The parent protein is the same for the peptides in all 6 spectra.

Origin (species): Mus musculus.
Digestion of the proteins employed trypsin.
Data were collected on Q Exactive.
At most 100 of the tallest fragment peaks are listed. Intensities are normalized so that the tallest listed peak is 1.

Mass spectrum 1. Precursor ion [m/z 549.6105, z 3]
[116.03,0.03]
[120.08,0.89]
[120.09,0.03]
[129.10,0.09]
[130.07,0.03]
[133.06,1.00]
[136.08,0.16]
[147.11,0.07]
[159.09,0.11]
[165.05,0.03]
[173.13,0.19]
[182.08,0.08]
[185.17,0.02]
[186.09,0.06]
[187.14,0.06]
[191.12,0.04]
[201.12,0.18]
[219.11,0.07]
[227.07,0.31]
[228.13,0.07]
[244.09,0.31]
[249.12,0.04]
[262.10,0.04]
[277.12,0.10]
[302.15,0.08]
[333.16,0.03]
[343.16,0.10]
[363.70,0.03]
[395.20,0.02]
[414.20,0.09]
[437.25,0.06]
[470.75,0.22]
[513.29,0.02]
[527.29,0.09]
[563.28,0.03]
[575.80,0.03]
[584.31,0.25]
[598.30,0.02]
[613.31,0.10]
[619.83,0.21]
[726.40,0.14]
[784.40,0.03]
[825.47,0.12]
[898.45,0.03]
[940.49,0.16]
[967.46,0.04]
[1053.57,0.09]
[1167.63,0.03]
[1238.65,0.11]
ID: KHEAFLVDLNAFEN
How sure: confident, 99%
Fragment annotation: 133.06: y1, 262.10: y2, 395.20: b3, 613.31: b5, 726.40: b6, 363.70: b6²⁺, 825.47: b7, 940.49: b8, 470.75: b8²⁺, 1053.57: b9, 527.29: b9²⁺, 584.31: b10²⁺, 1238.65: b11, 619.83: b11²⁺, 116.03: y1-NH3, 244.09: y2-H2O, 575.80: b10-NH3²⁺, 186.09: int(NA), 191.12: int(AF-CO), 219.11: int(AF), 228.13: int(LN), 249.12: int(FE-CO), 277.12: int(FE), 333.16: int(NAF), 343.16: int(DLN), 414.20: int(DLNA), 120.08: imm F

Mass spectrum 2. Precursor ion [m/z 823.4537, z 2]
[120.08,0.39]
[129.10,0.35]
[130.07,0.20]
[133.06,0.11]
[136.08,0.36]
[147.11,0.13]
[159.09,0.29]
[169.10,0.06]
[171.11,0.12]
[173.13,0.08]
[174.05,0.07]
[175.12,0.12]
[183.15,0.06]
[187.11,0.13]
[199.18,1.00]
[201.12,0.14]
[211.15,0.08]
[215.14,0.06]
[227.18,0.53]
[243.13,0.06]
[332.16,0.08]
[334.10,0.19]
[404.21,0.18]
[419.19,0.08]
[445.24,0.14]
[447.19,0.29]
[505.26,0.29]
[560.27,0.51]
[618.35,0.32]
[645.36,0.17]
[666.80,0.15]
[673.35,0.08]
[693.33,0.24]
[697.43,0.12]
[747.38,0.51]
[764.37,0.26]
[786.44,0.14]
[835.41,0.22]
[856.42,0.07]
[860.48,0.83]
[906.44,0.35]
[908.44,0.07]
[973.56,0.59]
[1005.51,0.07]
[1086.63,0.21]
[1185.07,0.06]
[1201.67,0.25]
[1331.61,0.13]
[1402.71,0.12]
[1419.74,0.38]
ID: LLW[Dioxidation]DLLLELTQEK
How sure: fairly confident, 90%
Fragment annotation: 147.11: y1, 404.21: y3, 505.26: y4, 618.35: y5, 747.38: y6, 860.48: y7, 973.56: y8, 1086.63: y9, 1201.67: y10, 1419.74: y11, 227.18: b2, 445.24: b3, 560.27: b4, 673.35: b5, 786.44: b6, 129.10: y1-H2O, 1402.71: y11-NH3, 199.18: a2, 645.36: a5, 215.14: int(LT), 243.13: int(LE), 332.16: int(LW[Dioxidation]), 334.10: int(W[Dioxidation]D), 447.19: int(LW[Dioxidation]D), 159.09: imm W

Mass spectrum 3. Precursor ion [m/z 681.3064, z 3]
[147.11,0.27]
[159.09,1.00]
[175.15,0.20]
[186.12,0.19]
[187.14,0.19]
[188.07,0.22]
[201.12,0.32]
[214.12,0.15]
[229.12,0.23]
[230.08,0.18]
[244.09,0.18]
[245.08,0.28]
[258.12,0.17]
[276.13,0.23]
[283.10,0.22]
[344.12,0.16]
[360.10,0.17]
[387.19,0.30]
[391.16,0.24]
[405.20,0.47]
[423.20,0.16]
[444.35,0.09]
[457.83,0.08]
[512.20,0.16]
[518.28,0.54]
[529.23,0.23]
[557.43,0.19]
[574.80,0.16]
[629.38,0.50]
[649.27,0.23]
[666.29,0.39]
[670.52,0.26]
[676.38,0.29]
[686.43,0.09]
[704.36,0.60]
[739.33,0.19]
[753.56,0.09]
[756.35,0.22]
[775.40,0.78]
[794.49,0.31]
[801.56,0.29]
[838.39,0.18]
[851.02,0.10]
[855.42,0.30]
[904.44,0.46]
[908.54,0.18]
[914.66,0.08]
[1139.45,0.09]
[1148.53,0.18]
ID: QFFQDLDDEEAWIEEK
How sure: confident, 99%
Fragment annotation: 147.11: y1, 405.20: y3, 518.28: y4, 704.36: y5, 775.40: y6, 904.44: y7, 276.13: b2, 423.20: b3, 666.29: b5, 258.12: b2-H2O, 649.27: b5-NH3, 201.12: int(DL-CO), 229.12: int(DL), 244.09: int(QD), 245.08: int(DE), 360.10: int(DDE), 391.16: int(FQD), 159.09: imm W

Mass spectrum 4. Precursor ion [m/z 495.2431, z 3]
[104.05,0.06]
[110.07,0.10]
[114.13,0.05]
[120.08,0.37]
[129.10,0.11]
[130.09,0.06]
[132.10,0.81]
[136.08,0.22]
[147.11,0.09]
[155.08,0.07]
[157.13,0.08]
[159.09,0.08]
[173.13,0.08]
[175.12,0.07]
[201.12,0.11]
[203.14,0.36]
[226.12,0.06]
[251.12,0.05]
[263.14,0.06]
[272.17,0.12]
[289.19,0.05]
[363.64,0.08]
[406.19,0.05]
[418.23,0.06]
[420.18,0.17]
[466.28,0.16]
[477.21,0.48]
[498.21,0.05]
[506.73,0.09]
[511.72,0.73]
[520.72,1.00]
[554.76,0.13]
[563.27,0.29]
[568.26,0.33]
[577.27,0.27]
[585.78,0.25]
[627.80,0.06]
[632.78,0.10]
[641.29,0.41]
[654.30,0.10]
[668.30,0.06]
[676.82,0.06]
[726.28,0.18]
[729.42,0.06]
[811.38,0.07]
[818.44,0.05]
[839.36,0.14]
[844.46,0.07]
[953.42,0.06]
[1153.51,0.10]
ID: SDDRDHLNSLQAL
How sure: confident, 99%
Fragment annotation: 132.10: y1, 203.14: y2, 726.28: b6, 363.64: b6²⁺, 839.36: b7, 420.18: b7²⁺, 477.21: b8²⁺, 520.72: b9²⁺, 577.27: b10²⁺, 641.29: b11²⁺, 676.82: b12²⁺, 511.72: b9-H2O²⁺, 568.26: b10-H2O²⁺, 632.78: b11-NH3²⁺, 668.30: b12-NH3²⁺, 173.13: int(SL-CO), 201.12: int(SL), 110.07: imm H

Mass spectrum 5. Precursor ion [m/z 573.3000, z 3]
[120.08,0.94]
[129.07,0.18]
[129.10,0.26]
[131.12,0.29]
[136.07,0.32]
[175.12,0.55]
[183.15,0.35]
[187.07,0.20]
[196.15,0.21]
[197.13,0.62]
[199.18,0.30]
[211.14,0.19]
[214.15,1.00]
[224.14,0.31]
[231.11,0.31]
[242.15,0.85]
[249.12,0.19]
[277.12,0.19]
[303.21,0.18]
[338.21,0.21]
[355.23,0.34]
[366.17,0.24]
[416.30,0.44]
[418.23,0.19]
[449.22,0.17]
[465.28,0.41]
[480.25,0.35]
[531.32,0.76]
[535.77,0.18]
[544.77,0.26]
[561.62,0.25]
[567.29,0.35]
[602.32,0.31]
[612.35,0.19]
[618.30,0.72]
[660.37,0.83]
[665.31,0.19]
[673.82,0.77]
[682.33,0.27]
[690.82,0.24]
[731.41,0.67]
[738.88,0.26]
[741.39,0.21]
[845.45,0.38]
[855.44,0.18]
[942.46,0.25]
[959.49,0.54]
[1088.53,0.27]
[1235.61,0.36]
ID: QLLQFENNAEDLKR
How sure: confident, 99%
Fragment annotation: 175.12: y1, 303.21: y2, 416.30: y3, 531.32: y4, 660.37: y5, 731.41: y6, 845.45: y7, 959.49: y8, 480.25: y8²⁺, 1088.53: y9, 544.77: y9²⁺, 1235.61: y10, 618.30: y10²⁺, 682.33: y11²⁺, 738.88: y12²⁺, 242.15: b2, 355.23: b3, 942.46: y8-NH3, 535.77: y9-H2O²⁺, 673.82: y11-NH3²⁺, 224.14: b2-H2O, 338.21: b3-NH3, 465.28: b4-H2O, 612.35: b5-H2O, 741.39: b6-H2O, 855.44: b7-H2O, 214.15: a2, 567.29: parent-H2O³⁺, 249.12: int(FE-CO), 277.12: int(FE), 120.08: imm F

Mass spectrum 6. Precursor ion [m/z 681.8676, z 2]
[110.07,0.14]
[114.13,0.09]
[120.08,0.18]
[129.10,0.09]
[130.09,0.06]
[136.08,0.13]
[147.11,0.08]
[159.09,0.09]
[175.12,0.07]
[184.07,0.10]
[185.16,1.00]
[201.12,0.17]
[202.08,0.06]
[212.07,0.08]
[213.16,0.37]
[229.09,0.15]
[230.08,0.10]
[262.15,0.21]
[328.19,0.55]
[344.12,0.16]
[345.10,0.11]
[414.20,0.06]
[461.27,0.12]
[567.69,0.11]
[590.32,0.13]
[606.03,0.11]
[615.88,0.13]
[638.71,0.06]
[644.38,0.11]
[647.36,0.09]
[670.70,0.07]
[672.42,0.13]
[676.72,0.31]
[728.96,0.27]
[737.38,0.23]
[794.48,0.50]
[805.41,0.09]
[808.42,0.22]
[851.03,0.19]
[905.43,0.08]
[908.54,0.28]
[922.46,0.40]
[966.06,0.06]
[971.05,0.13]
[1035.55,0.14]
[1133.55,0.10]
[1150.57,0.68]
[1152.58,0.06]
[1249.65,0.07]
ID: LVDLNAFENSIK
How sure: confident, 99%
Fragment annotation: 147.11: y1, 461.27: y4, 590.32: y5, 737.38: y6, 808.42: y7, 922.46: y8, 1035.55: y9, 1150.57: y10, 1249.65: y11, 213.16: b2, 328.19: b3, 129.10: y1-H2O, 130.09: y1-NH3, 905.43: y8-NH3, 1133.55: y10-NH3, 185.16: a2, 184.07: int(NS-H2O), 201.12: int(SI), 202.08: int(NS), 414.20: int(DLNA), 120.08: imm F

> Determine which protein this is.
Spectrin alpha chain, erythrocytic 1 (Spta1, P08032).